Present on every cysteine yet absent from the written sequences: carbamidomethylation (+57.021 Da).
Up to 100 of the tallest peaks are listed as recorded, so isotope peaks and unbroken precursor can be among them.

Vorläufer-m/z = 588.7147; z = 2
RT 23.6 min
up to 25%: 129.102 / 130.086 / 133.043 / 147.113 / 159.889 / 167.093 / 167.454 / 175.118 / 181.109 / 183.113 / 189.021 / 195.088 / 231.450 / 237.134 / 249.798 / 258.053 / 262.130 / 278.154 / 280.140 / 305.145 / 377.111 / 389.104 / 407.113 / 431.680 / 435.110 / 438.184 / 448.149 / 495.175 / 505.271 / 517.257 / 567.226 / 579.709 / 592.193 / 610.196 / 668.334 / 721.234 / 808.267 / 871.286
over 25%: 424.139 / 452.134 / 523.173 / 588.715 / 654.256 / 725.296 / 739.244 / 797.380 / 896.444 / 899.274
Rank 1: CN(-nh3)GHASECMK (0.75)
Matched peaks: y1 at 147.113; y2 at 278.154; y3 at 438.184; y4 at 567.226; y5 at 654.256; y6 at 725.296; y7^2+ at 431.680; b2 at 258.053; b4 at 452.134; b5 at 523.173; b6 at 610.196; b7 at 739.244; b8 at 899.274; y1-H2O at 129.102; y1-NH3 at 130.086; b4-NH3 at 435.110; b6-H2O at 592.193; b7-H2O at 721.234; a1 at 133.043; a4 at 424.139; a5 at 495.175; a8 at 871.286; p-H2O^2+ at 579.709; p^2+ at 588.715; GH-CO internal at 167.093; GH internal at 195.088; SEC internal at 377.111; ASEC internal at 448.149

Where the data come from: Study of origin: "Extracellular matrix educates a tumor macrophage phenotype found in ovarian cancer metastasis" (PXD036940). Organism(s): Homo sapiens. Sample details: clinical group: ovarian cancer metastasis; extract: ECM enrichment, urea solubilization, trypsin digest. Proteolysis was carried out with trypsin. Instrument for these spectra: Q Exactive.